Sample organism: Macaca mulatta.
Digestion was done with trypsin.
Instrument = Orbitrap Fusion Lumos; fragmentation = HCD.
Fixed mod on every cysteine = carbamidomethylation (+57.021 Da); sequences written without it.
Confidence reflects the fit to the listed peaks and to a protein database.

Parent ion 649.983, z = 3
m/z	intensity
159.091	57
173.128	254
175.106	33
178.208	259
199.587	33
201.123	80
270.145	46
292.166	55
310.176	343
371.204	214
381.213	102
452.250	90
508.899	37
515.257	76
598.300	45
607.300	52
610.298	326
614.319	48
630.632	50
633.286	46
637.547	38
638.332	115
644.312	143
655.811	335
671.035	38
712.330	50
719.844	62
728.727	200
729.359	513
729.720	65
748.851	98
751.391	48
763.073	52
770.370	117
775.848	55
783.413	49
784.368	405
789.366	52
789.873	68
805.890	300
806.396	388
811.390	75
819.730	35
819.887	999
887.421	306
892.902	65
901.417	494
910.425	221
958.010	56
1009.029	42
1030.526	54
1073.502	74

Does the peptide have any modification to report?
None to report.

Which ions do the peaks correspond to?
159.09 [imm W], 292.17 [y2-H2O], 310.18 [y2], 371.20 [b3], 381.21 [y3], 452.25 [y4], 515.26 [b5], 598.30 [b10^2+], 610.30 [y9^2+], 638.33 [y5], 644.31 [precursor-NH3^3+], 655.81 [b11^2+], 712.33 [b7-NH3], 729.36 [b7], 748.85 [b12^2+], 775.85 [b13-NH3^2+], 784.37 [b13^2+], 789.37 [y13^2+], 789.87 [y13^2+ isotope], 819.89 [b14^2+], 887.42 [y15-H2O^2+], 892.90 [b15-NH3^2+], 901.42 [b15^2+]

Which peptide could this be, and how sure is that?
RVDGSVDFYRDWAAYK
Estimated confidence: 0.99

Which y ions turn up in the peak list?
y2, y3, y4, y5, y9 and y13.

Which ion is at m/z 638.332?
The signal at m/z 638.332 is annotated y5: the last 5 residues (WAAYK), charge 1+.